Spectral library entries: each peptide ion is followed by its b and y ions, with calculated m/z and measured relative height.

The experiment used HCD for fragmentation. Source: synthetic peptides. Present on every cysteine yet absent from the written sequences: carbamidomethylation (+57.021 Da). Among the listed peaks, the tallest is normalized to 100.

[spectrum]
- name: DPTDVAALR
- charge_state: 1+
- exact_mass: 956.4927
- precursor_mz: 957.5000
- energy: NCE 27
{175.119, 4} y1
{429.162, 2} b4
{528.230, 2} b5
{529.346, 16} y5
{599.267, 1} b6
{670.304, 2} b7
{745.420, 1} y7
{783.388, 1} b8
{842.473, 100} y8

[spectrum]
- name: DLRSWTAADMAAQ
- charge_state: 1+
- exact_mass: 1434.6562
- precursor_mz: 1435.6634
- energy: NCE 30
{218.114, 3} y2
{385.219, 8} b3
{472.251, 6} b4
{658.331, 4} b5
{830.416, 5} b7
{901.453, 14} b8
{1016.480, 100} b9
{1218.557, 4} b11
{1289.594, 12} b12
{1320.636, 72} y12

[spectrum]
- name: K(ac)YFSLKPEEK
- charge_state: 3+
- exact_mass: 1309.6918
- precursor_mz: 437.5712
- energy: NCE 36
{147.113, 18} y1
{251.629, 10} y4^2+
{276.155, 31} y2
{334.176, 36} b2
{405.198, 10} y3
{415.735, 8} y7^2+
{481.245, 14} b3
{489.269, 5} y8^2+
{502.251, 100} y4
{568.277, 4} b4
{630.346, 18} y5
{743.430, 5} y6
{830.462, 16} y7
{977.530, 3} y8

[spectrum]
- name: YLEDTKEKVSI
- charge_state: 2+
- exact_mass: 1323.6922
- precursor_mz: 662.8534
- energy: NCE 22
{219.134, 66} y2
{277.155, 78} b2
{318.202, 14} y3
{406.197, 19} b3
{446.297, 10} y4
{460.258, 5} y8^2+
{504.256, 16} b8^2+
{521.224, 19} b4
{524.780, 69} y9^2+
{553.790, 85} b9^2+
{575.340, 9} y5
{581.322, 29} y10^2+
{597.306, 100} b10^2+
{622.272, 10} b5
{703.435, 17} y6
{750.367, 6} b6
{804.483, 24} y7
{879.409, 8} b7
{919.509, 33} y8
{1007.504, 33} b8
{1048.552, 69} y9
{1106.573, 58} b9

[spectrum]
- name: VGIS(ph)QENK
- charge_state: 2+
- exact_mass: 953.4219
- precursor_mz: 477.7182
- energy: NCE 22
{147.113, 19} y1
{157.097, 24} b2
{261.156, 33} y2
{270.181, 12} b3
{390.198, 12} y3
{399.673, 43} y6^2+
{437.180, 4} b4
{518.257, 15} y4
{685.255, 56} y5
{694.281, 12} b6
{798.339, 14} y6
{808.324, 6} b7
{855.361, 100} y7

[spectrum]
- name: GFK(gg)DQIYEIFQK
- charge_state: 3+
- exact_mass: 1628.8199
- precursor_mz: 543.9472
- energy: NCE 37
{147.113, 29} y1
{205.097, 10} b2
{275.171, 38} y2
{422.240, 100} y3
{447.235, 46} b3
{535.324, 68} y4
{562.262, 13} b4
{664.366, 56} y5
{690.321, 50} b5
{803.405, 21} b6
{827.430, 85} y6

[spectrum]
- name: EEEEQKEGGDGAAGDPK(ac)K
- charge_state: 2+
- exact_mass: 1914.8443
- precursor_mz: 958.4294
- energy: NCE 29
{147.113, 6} y1
{259.092, 9} b2
{317.218, 3} y2
{388.135, 6} b3
{414.271, 100} y3
{517.178, 3} b4
{586.320, 11} y5
{636.315, 2} y13^2+
{645.236, 4} b5
{657.357, 10} y6
{700.344, 3} y14^2+
{764.866, 4} y15^2+
{785.415, 20} y8
{829.387, 11} y16^2+
{885.377, 3} b17^2+
{893.908, 3} y17^2+
{900.442, 3} y9
{902.374, 13} b7
{957.464, 5} y10
{1014.485, 25} y11
{1131.444, 8} b10
{1143.528, 20} y12
{1271.623, 13} y13
{1399.681, 2} y14
{1502.588, 23} b15

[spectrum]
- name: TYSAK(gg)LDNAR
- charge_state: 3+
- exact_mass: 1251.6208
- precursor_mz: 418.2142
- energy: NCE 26
{175.119, 5} y1
{246.156, 7} y2
{265.118, 39} b2
{294.659, 2} y5^2+
{333.166, 3} b5^2+
{352.150, 5} b3
{360.199, 34} y3
{415.728, 62} y6^2+
{451.246, 21} y7^2+
{475.226, 82} y4
{494.762, 77} y8^2+
{576.294, 18} y9^2+
{588.310, 100} y5
{665.325, 4} b5
{830.448, 17} y6
{901.485, 3} y7
{988.517, 1} y8

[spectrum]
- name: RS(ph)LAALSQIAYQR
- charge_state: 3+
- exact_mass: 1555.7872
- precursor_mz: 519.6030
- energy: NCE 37
{175.119, 24} y1
{303.178, 10} y2
{324.107, 5} b2
{346.678, 2} b6^2+
{390.194, 4} b7^2+
{437.191, 2} b3
{466.241, 32} y3
{508.228, 23} b4
{537.278, 100} y4
{579.265, 68} b5
{650.362, 51} y5
{692.349, 21} b6
{778.421, 15} y6
{865.453, 15} y7
{907.440, 7} b8

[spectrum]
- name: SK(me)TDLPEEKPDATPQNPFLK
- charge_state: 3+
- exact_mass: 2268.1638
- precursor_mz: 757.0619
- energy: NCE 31
{147.113, 9} y1
{230.150, 10} b2
{422.240, 14} y7^2+
{446.225, 40} b4
{504.318, 31} y4
{559.309, 86} b5
{614.322, 64} y11^2+
{627.814, 14} b11^2+
{713.857, 26} b13^2+
{742.891, 38} y13^2+
{785.404, 37} b7
{826.412, 14} b15^2+
{843.472, 77} y7
{855.938, 30} y15^2+
{883.434, 44} b16^2+
{912.481, 13} y16^2+
{914.447, 74} b8
{944.520, 16} y8
{1015.557, 25} y9
{1020.518, 27} y18^2+
{1042.542, 36} b9
{1130.584, 10} y10
{1227.637, 100} y11